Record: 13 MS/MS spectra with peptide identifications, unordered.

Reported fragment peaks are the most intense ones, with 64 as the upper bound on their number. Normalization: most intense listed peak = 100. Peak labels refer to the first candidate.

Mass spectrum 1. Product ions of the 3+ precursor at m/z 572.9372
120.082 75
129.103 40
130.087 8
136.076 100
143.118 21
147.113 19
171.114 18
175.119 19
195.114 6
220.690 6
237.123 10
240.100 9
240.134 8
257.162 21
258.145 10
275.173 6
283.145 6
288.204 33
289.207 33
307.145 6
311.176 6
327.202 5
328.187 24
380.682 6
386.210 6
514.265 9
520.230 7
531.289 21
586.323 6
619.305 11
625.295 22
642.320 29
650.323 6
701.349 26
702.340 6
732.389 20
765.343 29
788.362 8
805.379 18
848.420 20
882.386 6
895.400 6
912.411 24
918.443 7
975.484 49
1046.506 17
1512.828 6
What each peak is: 147.113 is y1, 275.173 is y2, 650.323 is y5, 765.343 is y6, 912.411 is y7, 257.162 is b2, 386.210 is b3, 514.265 is b4, 642.320 is b5, 805.379 is b6, 129.103 is y1-18, 130.087 is y1-17, 258.145 is y2-17, 586.323 is y5-64, 701.349 is y6-64, 848.420 is y7-64, 895.400 is y7-17, 240.134 is b2-17, 625.295 is b5-17, 788.362 is b6-17, 120.082 is F immonium, 136.076 is Y immonium
Peptide call: KQEQQYFDEM(+15.99)VQK
Probability: 99%
Not ruled out: nothing close
Modifications: oxidation on M10 | Calculated mass: 1715.7825 Da | Order taken from the database: K1-Q2, E9-V11

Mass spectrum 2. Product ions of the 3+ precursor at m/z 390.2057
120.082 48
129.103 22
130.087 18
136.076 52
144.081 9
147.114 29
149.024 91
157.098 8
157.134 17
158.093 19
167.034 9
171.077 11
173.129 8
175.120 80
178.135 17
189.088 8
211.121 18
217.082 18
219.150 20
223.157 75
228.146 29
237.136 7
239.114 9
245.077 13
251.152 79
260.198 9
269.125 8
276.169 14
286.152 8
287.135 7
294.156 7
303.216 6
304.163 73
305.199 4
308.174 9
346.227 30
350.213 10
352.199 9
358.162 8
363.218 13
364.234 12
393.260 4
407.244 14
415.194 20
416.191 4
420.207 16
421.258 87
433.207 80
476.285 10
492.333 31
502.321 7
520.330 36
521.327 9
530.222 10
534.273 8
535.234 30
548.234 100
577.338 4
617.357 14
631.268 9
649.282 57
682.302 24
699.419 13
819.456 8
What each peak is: 175.120 is y1, 304.163 is y2, 433.207 is y3, 548.234 is y4, 649.282 is y5, 251.152 is b2, 364.234 is b3, 421.258 is b4, 520.330 is b5, 158.093 is y1-17, 286.152 is y2-18, 287.135 is y2-17, 415.194 is y3-18, 530.222 is y4-18, 631.268 is y5-18, 346.227 is b3-18, 502.321 is b5-18, 223.157 is a2, 393.260 is a4, 492.333 is a5, 129.103 is internal GV-28, 157.098 is internal GV, 189.088 is internal TD-28, 217.082 is internal TD, 245.077 is internal DE
Peptide call: HLLGVTDEER
Probability: 99%
Not ruled out: nothing close
Modifications: none | Calculated mass: 1167.5884 Da | Order taken from the database: H1-L2

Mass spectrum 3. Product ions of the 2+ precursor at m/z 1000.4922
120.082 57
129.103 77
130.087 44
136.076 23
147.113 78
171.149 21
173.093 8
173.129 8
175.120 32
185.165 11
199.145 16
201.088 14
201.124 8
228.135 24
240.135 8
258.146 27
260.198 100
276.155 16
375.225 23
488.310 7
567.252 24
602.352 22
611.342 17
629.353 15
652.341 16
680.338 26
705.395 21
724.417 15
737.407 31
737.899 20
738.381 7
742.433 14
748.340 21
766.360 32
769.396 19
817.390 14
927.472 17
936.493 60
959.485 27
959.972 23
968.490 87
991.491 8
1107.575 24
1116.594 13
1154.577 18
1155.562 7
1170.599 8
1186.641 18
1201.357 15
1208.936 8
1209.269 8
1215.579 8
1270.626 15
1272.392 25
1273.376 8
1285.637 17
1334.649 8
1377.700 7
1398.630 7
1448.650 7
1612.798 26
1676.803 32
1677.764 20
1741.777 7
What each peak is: 147.113 is y1, 260.198 is y2, 375.225 is y3, 488.310 is y4, 602.352 is y5, 769.396 is y13(2+), 201.088 is b2, 766.360 is b6, 1398.630 is b12, 129.103 is y1-18, 130.087 is y1-17, 748.340 is b6-18, 173.093 is a2, 968.490 is precursor-64(2+), 991.491 is precursor-18(2+), 120.082 is F immonium
Peptide call: EAFDFRPGM(+15.99)M(+15.99)AINLDLK
Probability: 99%
Not ruled out: nothing close
Modifications: oxidation on M9 and oxidation on M10 | Calculated mass: 1998.9543 Da | Order taken from the database: E1-A2, F3-D4, F5-R6, P7-I12

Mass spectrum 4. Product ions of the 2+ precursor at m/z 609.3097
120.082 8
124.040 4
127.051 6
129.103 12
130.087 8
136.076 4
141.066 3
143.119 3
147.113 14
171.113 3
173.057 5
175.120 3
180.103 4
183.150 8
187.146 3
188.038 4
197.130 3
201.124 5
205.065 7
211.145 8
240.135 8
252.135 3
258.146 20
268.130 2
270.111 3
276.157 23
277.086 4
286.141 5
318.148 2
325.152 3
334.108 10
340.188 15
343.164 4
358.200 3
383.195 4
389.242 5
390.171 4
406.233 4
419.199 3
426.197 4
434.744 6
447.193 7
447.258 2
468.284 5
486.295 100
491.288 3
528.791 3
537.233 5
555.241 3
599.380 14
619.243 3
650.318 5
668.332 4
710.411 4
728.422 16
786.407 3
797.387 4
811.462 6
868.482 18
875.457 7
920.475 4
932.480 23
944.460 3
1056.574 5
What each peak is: 147.113 is y1, 276.157 is y2, 389.242 is y3, 486.295 is y4, 599.380 is y5, 728.422 is y6, 875.457 is y7, 932.480 is y8, 173.057 is b2, 286.141 is b3, 343.164 is b4, 619.243 is b6, 129.103 is y1-18, 130.087 is y1-17, 468.284 is y4-18, 710.411 is y6-18, 811.462 is y7-64, 868.482 is y8-64, 268.130 is b3-18, 325.152 is b4-18, 555.241 is b6-64, 668.332 is b7-64, 258.146 is a3, 143.119 is internal LG-28, 171.113 is internal LG, 183.150 is internal IP-28, 205.065 is internal GM(+15.99), 211.145 is internal IP, 277.086 is internal M(+15.99)E, 318.148 is internal LGM(+15.99), 334.108 is internal GM(+15.99)E, 340.188 is internal EIP, 390.171 is internal M(+15.99)EI, 447.193 is internal LGM(+15.99)E
Peptide call: GDLGM(+15.99)EIPIEK
Probability: 99%
Not ruled out: nothing close
Modifications: oxidation on M5 | Calculated mass: 1216.6009 Da | Order taken from the database: G1-D2

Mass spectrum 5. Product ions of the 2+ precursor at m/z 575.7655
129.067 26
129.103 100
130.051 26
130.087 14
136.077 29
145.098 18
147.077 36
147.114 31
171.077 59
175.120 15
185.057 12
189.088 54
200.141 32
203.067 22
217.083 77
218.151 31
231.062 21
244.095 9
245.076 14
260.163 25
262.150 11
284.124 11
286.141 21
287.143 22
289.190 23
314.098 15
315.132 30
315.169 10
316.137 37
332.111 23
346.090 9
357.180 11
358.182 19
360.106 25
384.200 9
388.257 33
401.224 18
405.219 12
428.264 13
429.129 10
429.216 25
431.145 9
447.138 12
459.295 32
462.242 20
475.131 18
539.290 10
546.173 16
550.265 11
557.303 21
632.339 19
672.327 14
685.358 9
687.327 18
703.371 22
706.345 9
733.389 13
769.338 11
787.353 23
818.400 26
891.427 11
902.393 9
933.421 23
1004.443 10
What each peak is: 175.120 is y1, 262.150 is y2, 706.345 is y6, 891.427 is y8, 1004.443 is y9-18
Peptide call: QMNASVEESR
Probability: 90%
Not ruled out: nothing close
Modifications: none | Calculated mass: 1149.5084 Da | Order taken from the database: Q1-M2, N3-A4, S5-E8

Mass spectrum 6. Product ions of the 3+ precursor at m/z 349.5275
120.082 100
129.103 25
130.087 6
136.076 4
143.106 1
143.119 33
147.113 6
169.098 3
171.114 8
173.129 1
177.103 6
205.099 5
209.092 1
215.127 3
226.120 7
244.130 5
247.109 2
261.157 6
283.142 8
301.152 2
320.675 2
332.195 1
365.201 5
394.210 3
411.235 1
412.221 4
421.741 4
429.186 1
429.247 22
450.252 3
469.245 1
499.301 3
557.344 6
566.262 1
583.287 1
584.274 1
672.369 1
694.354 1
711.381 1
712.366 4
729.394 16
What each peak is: 147.113 is y1, 261.157 is y2, 332.195 is y3, 429.247 is y4, 215.127 is y4(2+), 557.344 is y5, 672.369 is y6, 729.394 is y7, 365.201 is y7(2+), 421.741 is y8(2+), 450.252 is y9(2+), 205.099 is b2, 129.103 is y1-18, 130.087 is y1-17, 244.130 is y2-17, 411.235 is y4-18, 412.221 is y4-17, 711.381 is y7-18, 712.366 is y7-17, 301.152 is b6-17(2+), 177.103 is a2, 143.119 is internal GL-28, 169.098 is internal PA, 171.114 is internal GL, 283.142 is internal PAN, 120.082 is F immonium
Peptide call: FGLGDKPANK
Probability: 99%
Not ruled out: nothing close
Modifications: none | Calculated mass: 1045.5556 Da | Order taken from the database: none

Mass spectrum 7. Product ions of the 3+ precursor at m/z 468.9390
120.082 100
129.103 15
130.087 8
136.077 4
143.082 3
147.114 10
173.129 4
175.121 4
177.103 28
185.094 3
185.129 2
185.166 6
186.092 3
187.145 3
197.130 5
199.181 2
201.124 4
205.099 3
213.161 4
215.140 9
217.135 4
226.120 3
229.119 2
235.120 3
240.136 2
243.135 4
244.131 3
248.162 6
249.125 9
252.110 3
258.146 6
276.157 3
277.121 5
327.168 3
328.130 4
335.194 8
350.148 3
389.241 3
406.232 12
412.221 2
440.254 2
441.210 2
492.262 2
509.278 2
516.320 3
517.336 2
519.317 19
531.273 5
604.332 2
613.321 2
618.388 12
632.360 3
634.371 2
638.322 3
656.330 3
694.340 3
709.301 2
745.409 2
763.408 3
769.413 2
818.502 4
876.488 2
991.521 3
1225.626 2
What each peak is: 147.114 is y1, 248.162 is y2, 335.194 is y3, 406.232 is y4, 519.317 is y5, 618.388 is y6, 818.502 is y8, 143.082 is b2, 244.131 is b3, 129.103 is y1-18, 130.087 is y1-17, 226.120 is b3-18, 327.168 is b4-18, 440.254 is b5-18, 656.330 is b7-18, 769.413 is b8-18
Peptide call: AATTLESLVLASTK
Probability: 99%
Not ruled out: nothing close
Modifications: none | Calculated mass: 1403.7872 Da | Order taken from the database: T4-E6, S7-L8

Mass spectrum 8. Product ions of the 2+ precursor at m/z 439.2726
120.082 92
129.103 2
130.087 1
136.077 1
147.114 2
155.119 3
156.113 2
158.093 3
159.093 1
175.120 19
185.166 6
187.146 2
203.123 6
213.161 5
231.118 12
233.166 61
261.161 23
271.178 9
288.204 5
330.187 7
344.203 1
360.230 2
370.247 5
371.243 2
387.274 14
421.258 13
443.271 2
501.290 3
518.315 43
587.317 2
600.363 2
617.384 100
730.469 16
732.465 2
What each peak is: 175.120 is y1, 288.204 is y2, 387.274 is y3, 518.315 is y4, 617.384 is y5, 730.469 is y6, 261.161 is b2, 360.230 is b3, 158.093 is y1-17, 271.178 is y2-17, 370.247 is y3-17, 501.290 is y4-17, 600.363 is y5-17, 233.166 is a2, 185.166 is internal LV-28, 203.123 is internal VM-28, 213.161 is internal LV, 231.118 is internal VM, 330.187 is internal VMV, 344.203 is internal LVM, 443.271 is internal LVMV, 120.082 is F immonium
Peptide call: FLVMVIR
Probability: 99%
Not ruled out: nothing close
Modifications: none | Calculated mass: 876.5255 Da | Order taken from the database: none

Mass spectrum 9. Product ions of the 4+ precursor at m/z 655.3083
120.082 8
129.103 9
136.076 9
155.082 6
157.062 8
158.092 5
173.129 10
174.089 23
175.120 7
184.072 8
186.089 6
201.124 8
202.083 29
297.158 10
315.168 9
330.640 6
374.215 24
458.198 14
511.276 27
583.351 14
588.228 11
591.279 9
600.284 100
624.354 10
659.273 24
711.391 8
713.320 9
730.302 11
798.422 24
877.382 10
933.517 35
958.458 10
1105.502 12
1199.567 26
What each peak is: 175.120 is y1, 374.215 is y3, 511.276 is y4, 624.354 is y5, 711.391 is y6, 798.422 is y7, 958.458 is y8, 1199.567 is y11, 600.284 is y11(2+), 202.083 is b2, 315.168 is b3, 158.092 is y1-17, 591.279 is y11-18(2+), 184.072 is b2-18, 297.158 is b3-18, 174.089 is a2, 155.082 is internal PG, 173.129 is internal SI-28, 201.124 is internal SI, 120.082 is F immonium, 136.076 is Y immonium
Peptide call: NSIAEFHTYQLDPGSC(+57.02)SSLHAQR
Probability: 90%
Not ruled out: nothing close
Modifications: carbamidomethylation on C16 | Calculated mass: 2617.1979 Da | Order taken from the database: N1-S2, A4-D12, P13-S15, A21-Q22

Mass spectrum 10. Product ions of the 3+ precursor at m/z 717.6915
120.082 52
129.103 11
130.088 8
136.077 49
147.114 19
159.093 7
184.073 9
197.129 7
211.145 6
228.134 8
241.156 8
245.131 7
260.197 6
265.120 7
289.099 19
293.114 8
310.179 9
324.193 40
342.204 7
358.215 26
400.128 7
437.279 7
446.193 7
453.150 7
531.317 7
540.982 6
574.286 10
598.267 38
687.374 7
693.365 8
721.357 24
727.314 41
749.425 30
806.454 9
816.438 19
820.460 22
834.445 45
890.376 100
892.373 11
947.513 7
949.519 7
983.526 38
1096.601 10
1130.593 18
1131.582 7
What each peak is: 147.114 is y1, 310.179 is y2, 598.267 is y4, 727.314 is y5, 890.376 is y6, 211.145 is b2, 358.215 is b3, 687.374 is b6, 834.445 is b7, 129.103 is y1-18, 130.088 is y1-17, 816.438 is b7-18, 1130.593 is b10-18, 1131.582 is b10-17, 806.454 is a7, 228.134 is internal LN, 245.131 is internal PF, 265.120 is internal YE-28, 289.099 is internal C(+57.02)Q, 293.114 is internal YE, 453.150 is internal YEC(+57.02), 721.357 is internal PFLSEF, 120.082 is F immonium, 136.077 is Y immonium
Peptide call: IPFLSEFLNSLYEC(+57.02)QYK
Probability: 99%
Not ruled out: nothing close
Modifications: carbamidomethylation on C14 | Calculated mass: 2150.0394 Da | Order taken from the database: I1-P2, L4-E6, L8-L11, C14-Q15

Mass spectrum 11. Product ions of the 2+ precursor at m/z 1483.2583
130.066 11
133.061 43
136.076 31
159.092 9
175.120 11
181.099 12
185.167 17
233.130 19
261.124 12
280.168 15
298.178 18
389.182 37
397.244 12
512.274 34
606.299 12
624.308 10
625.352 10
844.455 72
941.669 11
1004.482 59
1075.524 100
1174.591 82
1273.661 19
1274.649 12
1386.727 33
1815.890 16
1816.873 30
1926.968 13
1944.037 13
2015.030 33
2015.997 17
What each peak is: 175.120 is y1, 844.455 is y7, 1004.482 is y8, 1075.524 is y9, 1174.591 is y10, 1273.661 is y11, 2015.030 is y18, 624.308 is b5, 1926.968 is y17-17, 606.299 is b5-18, 233.130 is internal YP-28, 261.124 is internal YP, 280.168 is internal PTV-18, 298.178 is internal PTV, 397.244 is internal PTVV, 512.274 is internal PTVVD, 136.076 is Y immonium
Peptide call: YYPTVVDLAQNSDILVVAC(+57.02)PLTEQTR
Probability: 90%
Not ruled out: nothing close
Modifications: carbamidomethylation on C19 | Calculated mass: 2964.4903 Da | Order taken from the database: Y1-V5, V6-L8, A9-L15, P20-T25

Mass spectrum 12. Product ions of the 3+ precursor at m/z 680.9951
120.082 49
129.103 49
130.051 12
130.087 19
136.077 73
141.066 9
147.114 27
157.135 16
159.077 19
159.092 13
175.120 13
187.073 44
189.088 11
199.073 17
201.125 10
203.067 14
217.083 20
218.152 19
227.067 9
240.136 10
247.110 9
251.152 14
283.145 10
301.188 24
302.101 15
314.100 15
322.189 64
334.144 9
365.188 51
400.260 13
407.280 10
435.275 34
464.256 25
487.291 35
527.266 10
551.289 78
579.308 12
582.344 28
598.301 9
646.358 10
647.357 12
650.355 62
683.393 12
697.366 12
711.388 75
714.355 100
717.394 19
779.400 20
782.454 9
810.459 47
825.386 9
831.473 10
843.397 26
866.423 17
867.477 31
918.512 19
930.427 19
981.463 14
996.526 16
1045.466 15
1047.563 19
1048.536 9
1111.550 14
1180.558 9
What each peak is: 147.114 is y1, 218.152 is y2, 365.188 is y3, 464.256 is y4, 551.289 is y5, 714.355 is y6, 843.397 is y7, 930.427 is y8, 1045.466 is y9, 322.189 is b3, 435.275 is b4, 582.344 is b5, 711.388 is b6, 810.459 is b7, 867.477 is b8, 996.526 is b9, 1111.550 is b10, 129.103 is y1-18, 130.087 is y1-17, 201.125 is y2-17, 301.188 is y3-64, 400.260 is y4-64, 487.291 is y5-64, 650.355 is y6-64, 779.400 is y7-64, 825.386 is y7-18, 981.463 is y9-64, 157.135 is a2, 407.280 is a4, 683.393 is a6, 159.077 is internal GE-28, 187.073 is internal GE, 189.088 is internal SE-28, 199.073 is internal SE-18, 203.067 is internal DS, 217.083 is internal SE, 251.152 is internal HL, 302.101 is internal GED, 334.144 is internal SVM(+15.99), 527.266 is internal HLFE, 120.082 is F immonium, 136.077 is Y immonium
Peptide call: LAHLFEVGEDSEYSVM(+15.99)AK
Probability: 99%
Not ruled out: nothing close
Modifications: oxidation on M16 | Calculated mass: 2039.9510 Da | Order taken from the database: L1-H3

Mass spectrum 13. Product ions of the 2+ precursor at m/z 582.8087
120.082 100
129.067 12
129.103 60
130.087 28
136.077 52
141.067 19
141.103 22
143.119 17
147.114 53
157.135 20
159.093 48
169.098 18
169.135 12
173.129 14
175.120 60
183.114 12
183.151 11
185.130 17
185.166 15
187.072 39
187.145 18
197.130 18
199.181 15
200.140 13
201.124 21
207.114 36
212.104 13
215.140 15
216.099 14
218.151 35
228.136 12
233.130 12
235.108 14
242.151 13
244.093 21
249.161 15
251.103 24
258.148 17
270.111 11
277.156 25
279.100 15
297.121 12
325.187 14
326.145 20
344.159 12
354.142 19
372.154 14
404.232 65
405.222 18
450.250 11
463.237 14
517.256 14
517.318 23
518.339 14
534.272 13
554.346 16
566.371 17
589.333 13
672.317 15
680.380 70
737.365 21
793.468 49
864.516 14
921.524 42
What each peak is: 147.114 is y1, 218.151 is y2, 404.232 is y3, 517.318 is y4, 680.380 is y5, 793.468 is y6, 921.524 is y8, 244.093 is b3, 372.154 is b5, 129.103 is y1-18, 130.087 is y1-17, 200.140 is y2-18, 201.124 is y2-17, 354.142 is b5-18, 216.099 is a3, 344.159 is a5, 242.151 is internal GAI, 463.237 is internal YLW, 534.272 is internal YLWA, 136.077 is Y immonium, 159.093 is W immonium
Peptide call: GGEGAIYLWAK
Probability: 99%
Not ruled out: nothing close
Modifications: none | Calculated mass: 1163.5975 Da | Order taken from the database: G1-E3, G4-A5

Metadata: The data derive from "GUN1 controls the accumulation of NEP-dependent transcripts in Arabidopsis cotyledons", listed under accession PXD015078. The sample is from Arabidopsis thaliana. Digest: trypsin. Which instrument? Q Exactive.